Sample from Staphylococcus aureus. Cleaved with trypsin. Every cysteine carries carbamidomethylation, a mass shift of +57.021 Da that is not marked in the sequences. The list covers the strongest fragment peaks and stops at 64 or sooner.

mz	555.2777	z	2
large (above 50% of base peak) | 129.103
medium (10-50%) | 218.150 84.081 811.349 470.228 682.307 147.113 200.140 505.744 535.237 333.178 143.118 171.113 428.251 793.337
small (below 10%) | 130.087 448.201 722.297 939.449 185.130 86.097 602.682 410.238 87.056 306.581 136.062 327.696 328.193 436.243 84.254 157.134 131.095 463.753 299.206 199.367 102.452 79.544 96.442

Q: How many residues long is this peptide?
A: It has 10 residues.

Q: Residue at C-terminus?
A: Lysine (K).

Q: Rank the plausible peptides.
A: VAKEFSN(+0.98)DAK - 99%

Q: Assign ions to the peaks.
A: Imm-K-NH3 84.081 | y1-H2O 129.103 | y1-NH3 130.087 | a2 143.118 | y1 147.113 | b2 171.113 | y2-H2O 200.140 | y2 218.150 | b3 299.206 | y3 333.178 | b4-H2O 410.238 | b4 428.251 | y4 448.201 | y8++ 470.228 | y9++ 505.744 | y5 535.237 | y6 682.307 | y7-H2O 793.337 | y7 811.349 | y8 939.449

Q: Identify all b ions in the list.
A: b2, b3 and b4.

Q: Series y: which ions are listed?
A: y1, y2, y3, y4, y5, y6, y7, y8 and y9.

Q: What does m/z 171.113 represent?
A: The annotation at m/z 171.113 is b2, which stands for the first 2 residues (VA), charge 1+.